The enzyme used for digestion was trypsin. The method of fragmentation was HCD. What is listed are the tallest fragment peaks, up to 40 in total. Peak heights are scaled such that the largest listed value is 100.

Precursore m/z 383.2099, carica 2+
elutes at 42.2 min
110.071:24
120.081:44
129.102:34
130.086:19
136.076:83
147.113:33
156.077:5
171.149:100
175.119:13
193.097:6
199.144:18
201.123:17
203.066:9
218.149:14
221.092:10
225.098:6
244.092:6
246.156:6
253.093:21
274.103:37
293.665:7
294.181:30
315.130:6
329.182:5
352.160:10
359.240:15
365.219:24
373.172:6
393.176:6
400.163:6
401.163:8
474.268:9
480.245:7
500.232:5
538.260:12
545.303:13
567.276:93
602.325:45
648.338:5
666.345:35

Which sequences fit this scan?
VVSDAFK
How sure: 99%

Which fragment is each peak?
171.149 [a(2)]; 567.276 [y(5)]; 120.081 [immonium F]; 274.103 [int SDA]; 666.345 [y(6)]; 129.102 [y(1)-H2O]; 147.113 [y(1)]; 294.181 [y(2)]; 365.219 [y(3)]; 130.086 [y(1)-NH3]; 199.144 [b(2)]; 203.066 [int SD]; 480.245 [y(4)]; 373.172 [int VSDA]; 648.338 [y(6)-H2O]

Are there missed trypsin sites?
None present.

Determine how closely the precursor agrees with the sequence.
m/z (calc) = 383.2107; error = -2.1 ppm.